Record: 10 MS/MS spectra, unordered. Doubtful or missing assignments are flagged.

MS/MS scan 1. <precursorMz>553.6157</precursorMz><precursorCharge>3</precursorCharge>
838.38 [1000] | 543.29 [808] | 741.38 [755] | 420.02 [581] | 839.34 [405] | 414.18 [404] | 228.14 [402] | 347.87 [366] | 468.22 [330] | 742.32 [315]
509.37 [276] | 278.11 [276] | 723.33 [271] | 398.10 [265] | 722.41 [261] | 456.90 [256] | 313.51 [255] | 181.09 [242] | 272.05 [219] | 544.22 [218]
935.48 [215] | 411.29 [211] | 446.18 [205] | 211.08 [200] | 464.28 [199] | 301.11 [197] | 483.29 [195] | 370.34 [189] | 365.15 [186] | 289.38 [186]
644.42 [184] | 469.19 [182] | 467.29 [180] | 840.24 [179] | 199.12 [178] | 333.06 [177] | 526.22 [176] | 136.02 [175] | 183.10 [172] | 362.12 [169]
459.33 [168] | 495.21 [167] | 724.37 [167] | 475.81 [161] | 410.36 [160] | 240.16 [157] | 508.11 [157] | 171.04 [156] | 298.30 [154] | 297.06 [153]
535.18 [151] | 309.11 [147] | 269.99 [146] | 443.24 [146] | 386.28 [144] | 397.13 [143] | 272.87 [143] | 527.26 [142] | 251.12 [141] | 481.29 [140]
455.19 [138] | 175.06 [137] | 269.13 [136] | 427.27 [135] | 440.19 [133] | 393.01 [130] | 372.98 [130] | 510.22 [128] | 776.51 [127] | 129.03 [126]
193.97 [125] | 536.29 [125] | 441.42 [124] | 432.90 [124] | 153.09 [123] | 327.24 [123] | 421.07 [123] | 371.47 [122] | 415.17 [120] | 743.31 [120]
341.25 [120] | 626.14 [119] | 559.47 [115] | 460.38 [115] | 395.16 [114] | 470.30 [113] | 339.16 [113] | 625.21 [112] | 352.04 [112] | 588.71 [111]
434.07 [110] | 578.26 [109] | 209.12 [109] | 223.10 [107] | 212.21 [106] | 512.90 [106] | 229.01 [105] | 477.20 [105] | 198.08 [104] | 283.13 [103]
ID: VQGTGVT(ph)PPPTPLGTR selected as M+1 (prob. 0.95) / VQGT(ph)GVTPPPTPLGTR selected as M+1 (prob. 0.05)
The peaks do not settle the modification site.
Elemental formula: C69H117N20O25P; Matched intensity: 33%; Backbone bonds with an ion: 10 of 15; Organism: Mus musculus; Precursor neutral mass: 1657.825 Da (M+1 peak)
Peak annotations (first sequence):
ion	m/z
y_1	175.06
b_2-NH3	211.08
b_2	228.14
y_3	333.06
y_8^2	420.02
b_5	443.24
y_4	446.18
y_9^2	468.22
b_11-H3PO4^2	509.37
y_5-NH3	526.22
y_5	543.29
y_5+i	544.22
y_6	644.42
b_7 or y_7-H2O	723.33
y_7	741.38
y_8	838.38
y_8+i	839.34
y_9	935.48

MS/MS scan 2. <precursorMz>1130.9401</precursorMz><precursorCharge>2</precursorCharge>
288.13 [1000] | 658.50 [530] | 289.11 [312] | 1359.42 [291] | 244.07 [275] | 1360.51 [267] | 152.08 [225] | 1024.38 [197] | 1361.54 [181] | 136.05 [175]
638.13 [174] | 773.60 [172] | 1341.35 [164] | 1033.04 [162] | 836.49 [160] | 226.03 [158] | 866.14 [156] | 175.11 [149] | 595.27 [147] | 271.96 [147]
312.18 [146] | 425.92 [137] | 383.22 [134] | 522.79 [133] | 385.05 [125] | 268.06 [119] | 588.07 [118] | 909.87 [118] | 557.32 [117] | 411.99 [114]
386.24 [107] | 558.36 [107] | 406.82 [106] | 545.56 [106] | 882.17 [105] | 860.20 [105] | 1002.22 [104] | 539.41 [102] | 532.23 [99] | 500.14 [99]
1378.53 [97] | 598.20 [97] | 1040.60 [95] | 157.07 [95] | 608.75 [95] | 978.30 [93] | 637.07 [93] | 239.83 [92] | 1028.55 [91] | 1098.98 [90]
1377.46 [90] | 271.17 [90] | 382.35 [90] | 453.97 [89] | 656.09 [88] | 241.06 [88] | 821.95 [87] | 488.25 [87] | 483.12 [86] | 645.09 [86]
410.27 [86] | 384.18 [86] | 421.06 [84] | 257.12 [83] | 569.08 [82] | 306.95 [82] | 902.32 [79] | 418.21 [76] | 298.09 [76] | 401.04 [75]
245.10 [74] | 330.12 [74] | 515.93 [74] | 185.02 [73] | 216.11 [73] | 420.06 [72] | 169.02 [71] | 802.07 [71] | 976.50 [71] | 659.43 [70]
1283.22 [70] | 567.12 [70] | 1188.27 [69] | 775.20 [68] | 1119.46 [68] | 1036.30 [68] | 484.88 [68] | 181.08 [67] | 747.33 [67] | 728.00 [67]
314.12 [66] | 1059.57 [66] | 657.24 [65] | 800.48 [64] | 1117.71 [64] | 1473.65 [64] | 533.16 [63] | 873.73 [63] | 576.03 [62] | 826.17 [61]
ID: NESSDS(ph)ALGDSESEDTGPDIR (prob. 0.70) / NESSDSALGDSES(ph)EDTGPDIR (prob. 0.20) / NESSDSALGDS(ph)ESEDTGPDIR (prob. 0.10)
The peaks do not settle the modification site.
Organism: Mus musculus; Precursor neutral mass: 2259.866 Da
Peak annotations (first sequence):
ion	m/z
y_1-H2O	157.07
y_1	175.11
a_2	216.11
b_2-H2O	226.03
b_2	244.07
y_2-NH3	271.17
y_2	288.13
b_3-NH3	314.12
b_4-NH3	401.04
b_4	418.21
y_4	500.14
b_5	533.16
y_5	557.32
y_6	658.50
y_6+i	659.43
y_8	902.32
b_13-H2O	1341.35
b_13	1359.42
y_13	1377.46
y_13+i	1378.53
y_14-NH3	1473.65

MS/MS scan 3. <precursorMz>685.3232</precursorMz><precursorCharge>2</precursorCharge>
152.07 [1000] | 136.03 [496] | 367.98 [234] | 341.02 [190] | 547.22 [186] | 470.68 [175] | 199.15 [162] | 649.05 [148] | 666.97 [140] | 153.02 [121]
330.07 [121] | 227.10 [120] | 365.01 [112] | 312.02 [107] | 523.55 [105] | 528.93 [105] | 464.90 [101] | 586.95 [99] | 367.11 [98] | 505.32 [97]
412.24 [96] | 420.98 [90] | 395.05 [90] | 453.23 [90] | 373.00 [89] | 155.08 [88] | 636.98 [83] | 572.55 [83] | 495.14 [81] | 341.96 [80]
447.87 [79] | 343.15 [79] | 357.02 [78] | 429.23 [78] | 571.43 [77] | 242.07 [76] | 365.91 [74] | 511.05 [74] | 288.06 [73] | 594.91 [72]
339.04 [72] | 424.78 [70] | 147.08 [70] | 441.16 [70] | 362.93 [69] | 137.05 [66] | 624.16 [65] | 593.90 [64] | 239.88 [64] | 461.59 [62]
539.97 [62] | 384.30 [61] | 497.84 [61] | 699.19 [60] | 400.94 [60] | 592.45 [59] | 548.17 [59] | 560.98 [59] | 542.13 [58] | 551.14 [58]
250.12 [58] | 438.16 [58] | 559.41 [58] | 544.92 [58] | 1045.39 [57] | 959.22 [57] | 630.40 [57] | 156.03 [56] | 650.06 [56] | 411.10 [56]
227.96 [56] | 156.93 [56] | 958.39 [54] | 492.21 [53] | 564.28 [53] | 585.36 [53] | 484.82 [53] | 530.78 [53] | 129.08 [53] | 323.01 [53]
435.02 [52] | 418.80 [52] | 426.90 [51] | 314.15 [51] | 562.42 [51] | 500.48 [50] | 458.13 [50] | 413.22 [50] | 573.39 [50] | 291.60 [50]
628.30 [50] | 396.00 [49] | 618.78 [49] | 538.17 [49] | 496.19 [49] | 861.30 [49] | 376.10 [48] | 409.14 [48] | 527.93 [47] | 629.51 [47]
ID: no peptide assigned
Precursor neutral mass: 1368.632 Da

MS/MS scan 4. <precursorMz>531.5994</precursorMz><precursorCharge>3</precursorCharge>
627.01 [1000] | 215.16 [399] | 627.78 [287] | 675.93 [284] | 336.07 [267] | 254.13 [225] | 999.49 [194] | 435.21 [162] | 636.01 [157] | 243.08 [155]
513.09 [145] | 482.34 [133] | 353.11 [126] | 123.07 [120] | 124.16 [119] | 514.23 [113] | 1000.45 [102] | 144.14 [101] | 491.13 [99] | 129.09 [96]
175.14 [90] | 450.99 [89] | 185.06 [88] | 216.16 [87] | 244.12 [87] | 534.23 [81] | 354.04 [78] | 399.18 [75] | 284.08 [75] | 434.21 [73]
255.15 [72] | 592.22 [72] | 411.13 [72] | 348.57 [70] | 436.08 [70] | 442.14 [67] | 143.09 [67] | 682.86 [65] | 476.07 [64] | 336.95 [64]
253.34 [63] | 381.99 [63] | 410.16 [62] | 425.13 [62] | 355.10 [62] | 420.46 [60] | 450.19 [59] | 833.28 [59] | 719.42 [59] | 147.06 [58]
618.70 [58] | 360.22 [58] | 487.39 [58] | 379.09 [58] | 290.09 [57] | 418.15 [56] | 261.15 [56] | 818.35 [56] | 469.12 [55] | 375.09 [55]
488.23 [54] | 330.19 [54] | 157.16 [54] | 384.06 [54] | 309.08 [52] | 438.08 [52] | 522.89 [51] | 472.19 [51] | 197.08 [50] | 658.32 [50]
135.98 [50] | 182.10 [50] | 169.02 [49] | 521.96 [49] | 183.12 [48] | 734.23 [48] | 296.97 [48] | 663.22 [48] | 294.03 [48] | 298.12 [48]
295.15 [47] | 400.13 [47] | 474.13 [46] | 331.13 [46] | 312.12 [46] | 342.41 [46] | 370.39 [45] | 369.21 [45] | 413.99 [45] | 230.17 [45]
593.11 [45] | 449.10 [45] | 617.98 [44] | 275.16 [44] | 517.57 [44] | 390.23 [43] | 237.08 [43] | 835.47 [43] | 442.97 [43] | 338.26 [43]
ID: LEPRPS(ph)VAEVPYR (prob. 0.99)
Elemental formula: C68H110N19O23P; Mass error: +0.3 ppm; Matched intensity: 29%; Backbone bonds with an ion: 5 of 12; Organism: Mus musculus; Precursor neutral mass: 1591.776 Da
Peak annotations:
ion	m/z
imm. Y	135.98
y_1	175.14
a_2	215.16
b_2	243.08
y_2	338.26
y_3	435.21
y_11^3	450.99
y_4	534.23
y_11-H3PO4^2 or y_10^2	627.01
y_11^2	675.93
y_9-H3PO4	999.49

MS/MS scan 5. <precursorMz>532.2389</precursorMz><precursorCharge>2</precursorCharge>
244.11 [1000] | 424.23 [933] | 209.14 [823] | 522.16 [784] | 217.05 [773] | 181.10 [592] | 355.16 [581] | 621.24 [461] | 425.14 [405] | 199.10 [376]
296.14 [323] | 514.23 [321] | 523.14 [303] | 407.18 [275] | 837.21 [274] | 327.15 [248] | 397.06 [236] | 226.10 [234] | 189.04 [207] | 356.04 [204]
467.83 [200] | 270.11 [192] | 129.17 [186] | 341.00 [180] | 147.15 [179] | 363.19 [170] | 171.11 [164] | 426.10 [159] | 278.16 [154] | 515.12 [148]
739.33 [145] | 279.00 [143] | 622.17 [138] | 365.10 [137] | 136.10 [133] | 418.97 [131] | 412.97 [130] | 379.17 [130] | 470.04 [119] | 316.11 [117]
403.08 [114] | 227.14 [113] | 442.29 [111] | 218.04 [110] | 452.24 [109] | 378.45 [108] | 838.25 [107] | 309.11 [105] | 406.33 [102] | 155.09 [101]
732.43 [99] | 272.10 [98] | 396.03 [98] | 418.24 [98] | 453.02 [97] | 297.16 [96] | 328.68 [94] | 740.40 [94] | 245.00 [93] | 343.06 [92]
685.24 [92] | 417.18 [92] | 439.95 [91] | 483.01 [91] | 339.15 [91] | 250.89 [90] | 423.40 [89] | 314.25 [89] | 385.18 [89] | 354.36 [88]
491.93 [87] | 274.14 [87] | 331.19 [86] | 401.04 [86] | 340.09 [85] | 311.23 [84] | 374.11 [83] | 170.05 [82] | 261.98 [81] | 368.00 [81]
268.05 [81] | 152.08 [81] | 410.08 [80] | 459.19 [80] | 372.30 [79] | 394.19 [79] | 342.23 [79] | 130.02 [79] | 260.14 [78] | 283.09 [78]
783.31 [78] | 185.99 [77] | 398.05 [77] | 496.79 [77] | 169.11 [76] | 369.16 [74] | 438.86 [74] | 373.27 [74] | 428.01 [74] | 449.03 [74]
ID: EPSEVPT(ph)PK (prob. 0.99)
Elemental formula: C43H71N10O19P; Mass error: -0.2 ppm; Matched intensity: 33%; Backbone bonds with an ion: 5 of 8; Organism: Mus musculus; Precursor neutral mass: 1062.463 Da
Peak annotations:
ion	m/z
y_1	147.15
a_2	199.10
b_2-H2O	209.14
y_2-H2O	226.10
y_2	244.11
b_3-H2O	296.14
y_5^2	311.23
y_3-H3PO4	327.15
y_4-H3PO4	424.23
y_8^2	467.83
y_4	522.16
y_5	621.24
y_5+i	622.17
y_7-H3PO4	739.33

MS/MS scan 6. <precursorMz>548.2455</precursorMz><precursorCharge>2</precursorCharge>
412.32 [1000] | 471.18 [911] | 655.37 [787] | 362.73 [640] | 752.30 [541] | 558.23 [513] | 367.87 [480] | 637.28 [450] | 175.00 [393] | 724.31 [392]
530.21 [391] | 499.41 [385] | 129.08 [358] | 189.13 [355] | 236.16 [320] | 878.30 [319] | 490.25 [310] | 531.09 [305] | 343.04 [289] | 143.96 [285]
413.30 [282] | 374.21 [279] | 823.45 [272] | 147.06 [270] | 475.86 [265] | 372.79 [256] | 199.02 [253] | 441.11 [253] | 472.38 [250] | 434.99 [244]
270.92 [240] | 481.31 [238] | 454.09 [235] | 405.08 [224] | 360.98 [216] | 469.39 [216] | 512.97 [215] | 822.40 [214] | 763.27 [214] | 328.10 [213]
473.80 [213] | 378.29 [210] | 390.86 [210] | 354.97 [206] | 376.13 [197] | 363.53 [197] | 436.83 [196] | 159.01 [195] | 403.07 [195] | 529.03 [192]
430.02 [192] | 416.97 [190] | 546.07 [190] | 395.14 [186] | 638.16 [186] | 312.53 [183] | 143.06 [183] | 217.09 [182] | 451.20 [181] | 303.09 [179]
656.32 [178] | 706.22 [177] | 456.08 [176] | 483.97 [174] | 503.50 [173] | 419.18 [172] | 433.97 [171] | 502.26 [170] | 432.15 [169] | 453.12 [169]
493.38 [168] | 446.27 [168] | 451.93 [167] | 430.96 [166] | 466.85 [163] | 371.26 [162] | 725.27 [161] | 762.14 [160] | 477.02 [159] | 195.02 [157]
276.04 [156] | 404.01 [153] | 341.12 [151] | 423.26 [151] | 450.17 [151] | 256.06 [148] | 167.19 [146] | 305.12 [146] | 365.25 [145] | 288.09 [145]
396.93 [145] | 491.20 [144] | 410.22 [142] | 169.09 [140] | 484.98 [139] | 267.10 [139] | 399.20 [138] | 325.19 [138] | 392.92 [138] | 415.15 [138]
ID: SSVS(ph)PSPAAGR (prob. 0.95)
Elemental formula: C41H71N14O19P; Mass error: +0.6 ppm; Matched intensity: 26%; Backbone bonds with an ion: 5 of 10; Organism: Mus musculus; Precursor neutral mass: 1094.476 Da
Peak annotations:
ion	m/z
a_2	147.06
b_2 or y_1	175.00
y_5^2	236.16
b_3-H2O	256.06
y_3	303.09
b_4-H3PO4	343.04
y_8-H3PO4^2	362.73
y_4	374.21
b_4	441.11
y_5	471.18
precursor-H3PO4^2	499.41
y_6	558.23
y_7	655.37
y_7+i	656.32
y_8-H3PO4	724.31
y_8-H3PO4+i	725.27
y_9-H3PO4 or b_10-H3PO4	823.45

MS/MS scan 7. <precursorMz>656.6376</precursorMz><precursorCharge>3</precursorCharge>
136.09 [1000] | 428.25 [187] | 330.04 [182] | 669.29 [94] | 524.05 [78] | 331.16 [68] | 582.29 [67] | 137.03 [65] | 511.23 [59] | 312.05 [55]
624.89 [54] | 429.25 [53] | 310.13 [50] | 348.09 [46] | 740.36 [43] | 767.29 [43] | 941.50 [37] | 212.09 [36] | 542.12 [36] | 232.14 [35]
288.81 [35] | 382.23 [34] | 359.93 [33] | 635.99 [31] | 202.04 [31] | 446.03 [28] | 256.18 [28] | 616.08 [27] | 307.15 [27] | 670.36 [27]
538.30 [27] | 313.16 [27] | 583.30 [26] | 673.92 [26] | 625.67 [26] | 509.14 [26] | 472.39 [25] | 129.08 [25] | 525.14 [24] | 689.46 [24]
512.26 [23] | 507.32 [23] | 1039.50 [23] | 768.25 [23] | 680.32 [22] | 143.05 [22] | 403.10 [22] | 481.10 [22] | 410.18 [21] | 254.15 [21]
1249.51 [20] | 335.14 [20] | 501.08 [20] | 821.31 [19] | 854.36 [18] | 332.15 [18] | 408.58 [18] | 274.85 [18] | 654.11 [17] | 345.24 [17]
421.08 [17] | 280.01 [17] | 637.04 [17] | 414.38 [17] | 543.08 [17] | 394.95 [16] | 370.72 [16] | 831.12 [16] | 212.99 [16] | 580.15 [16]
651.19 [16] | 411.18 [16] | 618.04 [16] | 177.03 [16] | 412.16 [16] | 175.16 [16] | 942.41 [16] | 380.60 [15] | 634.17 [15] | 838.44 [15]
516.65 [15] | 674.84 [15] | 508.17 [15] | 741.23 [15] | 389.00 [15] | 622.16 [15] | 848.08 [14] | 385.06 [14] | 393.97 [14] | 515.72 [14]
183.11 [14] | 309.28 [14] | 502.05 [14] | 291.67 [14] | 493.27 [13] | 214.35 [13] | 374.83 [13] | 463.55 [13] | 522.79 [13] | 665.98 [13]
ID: AAS(ph)PSKPPISNASAT(ph)PVGR (prob. 0.90) / AASPS(ph)KPPISNASAT(ph)PVGR (prob. 0.05)
The peaks do not settle the modification site.
Elemental formula: C77H132N24O32P2; Mass error: -0.3 ppm; Matched intensity: 23%; Backbone bonds with an ion: 7 of 18; Organism: Mus musculus; Precursor neutral mass: 1966.891 Da
Peak annotations (first sequence):
ion	m/z
b_2	143.05
b_3-H3PO4	212.09
y_2	232.14
y_5-H3PO4^2	256.18
b_3	310.13
y_4	428.25
y_4+i	429.25
y_6-H3PO4	582.29
y_6-H3PO4+i	583.30
y_13-H3PO4^2	624.89
y_7-H3PO4	669.29
y_7-H3PO4+i	670.36
y_13^2	673.92
y_8-H3PO4	740.36
y_8-H3PO4+i	741.23
y_7	767.29
y_7+i	768.25
y_10-H3PO4	941.50
y_10-H3PO4+i	942.41
y_10	1039.50

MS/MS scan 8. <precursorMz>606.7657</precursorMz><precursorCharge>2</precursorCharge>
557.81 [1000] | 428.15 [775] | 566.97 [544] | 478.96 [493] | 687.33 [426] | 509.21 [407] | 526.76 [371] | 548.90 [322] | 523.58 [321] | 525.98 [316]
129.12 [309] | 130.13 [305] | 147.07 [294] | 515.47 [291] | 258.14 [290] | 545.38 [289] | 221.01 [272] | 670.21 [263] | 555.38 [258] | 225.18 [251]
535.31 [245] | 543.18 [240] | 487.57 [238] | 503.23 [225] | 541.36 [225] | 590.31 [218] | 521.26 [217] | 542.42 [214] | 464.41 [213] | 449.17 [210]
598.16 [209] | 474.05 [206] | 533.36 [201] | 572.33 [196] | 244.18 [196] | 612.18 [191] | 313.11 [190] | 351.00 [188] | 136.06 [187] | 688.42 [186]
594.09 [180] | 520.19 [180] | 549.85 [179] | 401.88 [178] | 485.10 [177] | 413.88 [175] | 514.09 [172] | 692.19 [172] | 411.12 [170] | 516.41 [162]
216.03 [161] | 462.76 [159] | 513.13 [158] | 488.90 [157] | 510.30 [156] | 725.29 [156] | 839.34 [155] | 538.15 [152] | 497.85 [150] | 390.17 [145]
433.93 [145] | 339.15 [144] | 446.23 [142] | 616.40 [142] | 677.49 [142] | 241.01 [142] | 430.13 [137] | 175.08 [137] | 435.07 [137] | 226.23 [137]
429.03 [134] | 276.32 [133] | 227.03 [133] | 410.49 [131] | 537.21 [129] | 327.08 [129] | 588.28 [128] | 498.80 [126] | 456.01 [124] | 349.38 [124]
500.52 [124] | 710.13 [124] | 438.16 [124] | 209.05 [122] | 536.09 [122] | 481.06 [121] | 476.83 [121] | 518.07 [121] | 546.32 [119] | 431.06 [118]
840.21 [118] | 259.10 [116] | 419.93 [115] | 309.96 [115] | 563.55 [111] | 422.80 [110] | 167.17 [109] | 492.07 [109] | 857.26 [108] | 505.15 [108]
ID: RSS(ph)DPSLNEK (prob. 0.65) / RS(ph)SDPSLNEK (prob. 0.30)
The peaks do not settle the modification site.
Organism: Mus musculus; Precursor neutral mass: 1211.517 Da
Peak annotations (first sequence):
ion	m/z
a_1	129.12
y_1	147.07
a_2	216.03
b_2	244.18
y_2	276.32
b_3-H3PO4	313.11
y_3	390.17
b_3	411.12
b_4-H3PO4	428.15
b_4-H3PO4+i	429.03
y_4	503.23
b_4-NH3	509.21
b_4-NH3+i	510.30
b_4	525.98
precursor-H3PO4^2	557.81
y_5	590.31
b_6-H3PO4	612.18
y_6	687.33
y_6+i	688.42
b_6-H2O	692.19
b_6	710.13
b_7-H3PO4	725.29
b_8-H3PO4	839.34

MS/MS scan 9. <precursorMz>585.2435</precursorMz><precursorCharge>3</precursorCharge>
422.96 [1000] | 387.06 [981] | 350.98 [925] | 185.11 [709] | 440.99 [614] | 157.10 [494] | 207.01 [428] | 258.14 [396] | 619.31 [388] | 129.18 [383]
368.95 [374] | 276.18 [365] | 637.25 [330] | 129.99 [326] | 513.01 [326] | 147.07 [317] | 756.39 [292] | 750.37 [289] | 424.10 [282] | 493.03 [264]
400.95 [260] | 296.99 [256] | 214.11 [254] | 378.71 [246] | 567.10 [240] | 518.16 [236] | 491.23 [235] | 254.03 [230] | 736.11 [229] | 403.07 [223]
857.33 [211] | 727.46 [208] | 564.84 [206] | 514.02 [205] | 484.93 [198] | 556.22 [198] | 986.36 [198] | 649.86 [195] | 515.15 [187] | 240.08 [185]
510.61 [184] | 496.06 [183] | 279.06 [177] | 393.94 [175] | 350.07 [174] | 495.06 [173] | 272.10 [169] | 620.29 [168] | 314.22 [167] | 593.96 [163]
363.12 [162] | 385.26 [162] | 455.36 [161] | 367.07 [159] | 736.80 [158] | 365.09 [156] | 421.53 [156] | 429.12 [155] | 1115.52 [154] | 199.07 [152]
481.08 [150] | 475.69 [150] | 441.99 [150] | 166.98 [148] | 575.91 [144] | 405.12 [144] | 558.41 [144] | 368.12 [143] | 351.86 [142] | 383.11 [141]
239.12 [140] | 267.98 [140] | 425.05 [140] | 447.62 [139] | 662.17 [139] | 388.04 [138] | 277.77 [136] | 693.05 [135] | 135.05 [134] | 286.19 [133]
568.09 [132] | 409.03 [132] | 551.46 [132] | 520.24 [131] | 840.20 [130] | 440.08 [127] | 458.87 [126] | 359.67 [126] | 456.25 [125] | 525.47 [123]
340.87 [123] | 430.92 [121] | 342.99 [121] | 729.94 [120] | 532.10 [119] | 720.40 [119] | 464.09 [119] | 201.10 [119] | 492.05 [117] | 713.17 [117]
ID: SPS(ph)ESAEETHTLEEK (prob. 0.70) / SPSES(ph)AEETHTLEEK (prob. 0.15) / S(ph)PSESAEETHTLEEK (prob. 0.15)
The peaks do not settle the modification site.
Organism: Mus musculus; Precursor neutral mass: 1752.709 Da
Peak annotations (first sequence):
ion	m/z
y_1-H2O	129.18
y_1	147.07
a_2	157.10
b_2	185.11
y_2-H2O	258.14
y_2	276.18
b_4-H3PO4	383.11
y_3	405.12
y_7^2	429.12
b_4	481.08
y_9^2	558.41
y_10^2	593.96
y_5	619.31
y_5+i	620.29
y_11^2	637.25
y_6	756.39
y_9	1115.52

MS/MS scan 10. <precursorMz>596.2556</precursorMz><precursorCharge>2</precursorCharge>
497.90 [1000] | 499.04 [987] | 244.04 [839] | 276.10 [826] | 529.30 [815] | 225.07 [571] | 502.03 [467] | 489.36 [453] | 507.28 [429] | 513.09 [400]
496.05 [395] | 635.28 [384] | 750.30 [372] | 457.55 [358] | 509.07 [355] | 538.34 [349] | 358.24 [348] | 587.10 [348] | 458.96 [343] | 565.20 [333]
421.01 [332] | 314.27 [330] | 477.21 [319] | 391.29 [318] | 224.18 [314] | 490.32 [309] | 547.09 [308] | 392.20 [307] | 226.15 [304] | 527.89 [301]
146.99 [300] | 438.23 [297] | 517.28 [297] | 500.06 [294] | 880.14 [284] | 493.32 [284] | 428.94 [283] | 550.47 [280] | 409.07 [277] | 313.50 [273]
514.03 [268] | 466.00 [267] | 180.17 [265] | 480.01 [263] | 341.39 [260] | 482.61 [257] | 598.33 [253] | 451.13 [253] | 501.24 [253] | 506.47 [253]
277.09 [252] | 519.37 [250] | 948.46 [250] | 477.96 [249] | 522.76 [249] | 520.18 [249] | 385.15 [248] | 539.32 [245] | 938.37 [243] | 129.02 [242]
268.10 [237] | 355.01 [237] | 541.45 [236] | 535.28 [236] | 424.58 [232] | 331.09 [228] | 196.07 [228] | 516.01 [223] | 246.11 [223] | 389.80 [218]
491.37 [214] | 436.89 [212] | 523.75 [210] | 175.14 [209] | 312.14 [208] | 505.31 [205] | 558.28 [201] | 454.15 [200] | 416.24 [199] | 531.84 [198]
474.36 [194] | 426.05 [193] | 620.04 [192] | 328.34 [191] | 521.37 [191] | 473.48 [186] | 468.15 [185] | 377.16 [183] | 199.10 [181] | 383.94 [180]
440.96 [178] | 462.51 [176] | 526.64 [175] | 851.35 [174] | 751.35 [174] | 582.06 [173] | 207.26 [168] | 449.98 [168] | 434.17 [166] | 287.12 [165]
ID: HSSPSS(ph)PTSPK (prob. 0.80) / HSSPS(ph)SPTSPK (prob. 0.10) / HSS(ph)PSSPTSPK (prob. 0.05)
The peaks do not settle the modification site.
Organism: Mus musculus; Precursor neutral mass: 1190.497 Da
Peak annotations (first sequence):
ion	m/z
y_1-H2O	129.02
y_1	146.99
b_2	225.07
y_2	244.04
b_3	312.14
y_3	331.09
b_4	409.07
b_5	496.05
y_10^2	527.89
y_5	529.30
precursor-H3PO4^2	547.09
b_6-H3PO4	565.20
precursor-H2O^2	587.10
y_6-H3PO4	598.33
y_8	880.14

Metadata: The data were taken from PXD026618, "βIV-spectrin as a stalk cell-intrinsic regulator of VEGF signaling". Biological source: Mus musculus. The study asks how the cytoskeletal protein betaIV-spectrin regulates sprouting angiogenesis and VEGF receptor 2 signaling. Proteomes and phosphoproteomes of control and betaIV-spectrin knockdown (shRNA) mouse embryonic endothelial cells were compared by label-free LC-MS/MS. What were the spectra measured on? Orbitrap Fusion Lumos. Low-resolution MS/MS; allow 0.5 m/z on fragment masses.